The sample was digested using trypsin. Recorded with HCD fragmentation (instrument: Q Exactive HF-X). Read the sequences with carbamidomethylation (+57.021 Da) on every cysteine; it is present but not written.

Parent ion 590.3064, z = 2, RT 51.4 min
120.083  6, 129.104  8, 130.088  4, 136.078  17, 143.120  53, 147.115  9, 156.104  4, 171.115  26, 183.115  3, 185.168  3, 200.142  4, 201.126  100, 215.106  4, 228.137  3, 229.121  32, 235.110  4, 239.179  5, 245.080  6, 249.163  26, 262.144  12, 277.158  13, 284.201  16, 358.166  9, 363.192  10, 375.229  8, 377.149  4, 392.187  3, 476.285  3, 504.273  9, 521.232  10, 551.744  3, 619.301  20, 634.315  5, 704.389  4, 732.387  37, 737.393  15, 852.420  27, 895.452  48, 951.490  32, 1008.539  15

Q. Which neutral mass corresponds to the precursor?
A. Mass (neutral) 1178.598 Da, computed as (m/z − 1.00728) × 2.

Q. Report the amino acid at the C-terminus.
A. Lysine, symbol K.

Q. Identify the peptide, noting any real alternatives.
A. DIVDFNLSEK, 0.99

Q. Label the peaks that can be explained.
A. 120.083 imm(F) | 129.104 y1-H2O | 130.088 y1-NH3 | 147.115 y1 | 201.126 a2 | 229.121 b2 | 363.192 y3 | 377.149 internal DFN | 737.393 y6 | 852.420 y7 | 951.490 y8
Further peaks fit a co-eluting peptide: GIIYIDEIDK, charge 2, m/z 589.83; its peaks: 171.115 b2 | 262.144 y2 | 284.201 b3 | 375.229 y3 | 504.273 y4 | 619.301 y5 | 732.387 y6 | 895.452 y7 | 1008.539 y8